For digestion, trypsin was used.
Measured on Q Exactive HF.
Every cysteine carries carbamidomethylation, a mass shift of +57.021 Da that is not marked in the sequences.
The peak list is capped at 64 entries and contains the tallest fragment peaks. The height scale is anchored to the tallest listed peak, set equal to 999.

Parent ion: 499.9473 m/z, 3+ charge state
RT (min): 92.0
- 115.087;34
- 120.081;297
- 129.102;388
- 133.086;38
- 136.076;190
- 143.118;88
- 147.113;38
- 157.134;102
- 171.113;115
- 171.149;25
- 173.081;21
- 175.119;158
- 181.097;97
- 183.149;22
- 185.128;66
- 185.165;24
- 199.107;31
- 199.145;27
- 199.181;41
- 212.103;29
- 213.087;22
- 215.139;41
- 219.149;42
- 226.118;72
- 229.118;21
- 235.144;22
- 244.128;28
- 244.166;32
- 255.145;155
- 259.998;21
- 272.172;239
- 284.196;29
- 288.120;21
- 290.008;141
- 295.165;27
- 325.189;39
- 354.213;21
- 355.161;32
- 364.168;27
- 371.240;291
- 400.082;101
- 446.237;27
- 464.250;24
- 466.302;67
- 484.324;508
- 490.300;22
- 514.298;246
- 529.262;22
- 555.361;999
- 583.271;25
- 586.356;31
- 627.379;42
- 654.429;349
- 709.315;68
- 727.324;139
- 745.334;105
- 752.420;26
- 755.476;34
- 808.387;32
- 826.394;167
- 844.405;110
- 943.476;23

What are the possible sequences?
EDKEVGSVVAIVPR
Confidence: very high

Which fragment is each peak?
| m/z | ion |
|---|---|
| 175.119 | y1 |
| 272.172 | y2 |
| 371.240 | y3 |
| 484.324 | y4 |
| 555.361 | y5 |
| 654.429 | y6 |
| 627.379 | y12++ |
| 745.334 | b7 |
| 844.405 | b8 |
| 943.476 | b9 |
| 255.145 | y2-NH3 |
| 354.213 | y3-NH3 |
| 490.300 | y10-NH3++ |
| 355.161 | b3-H2O |
| 583.271 | b5-H2O |
| 727.324 | b7-H2O |
| 364.168 | b7-H2O++ |
| 826.394 | b8-H2O |
| 143.118 | int(VA-CO) |
| 157.134 | int(AI-CO) |
| 171.113 | int(VA) |
| 171.149 | int(VV-CO) |
| 185.128 | int(AI) |
| 199.145 | int(VV) |
| 229.118 | int(EV) |
| 244.128 | int(DK) |
| 284.196 | int(VAI) |

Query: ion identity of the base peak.
m/z 555.361 is labelled y5, which refers to the last 5 residues (AIVPR), charge 1+.

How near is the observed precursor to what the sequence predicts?
The error is +0.1 ppm, given a calculated m/z of 499.9472.

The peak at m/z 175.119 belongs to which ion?
mz=175.119; ion=y1; description=the last residue (R), charge 1+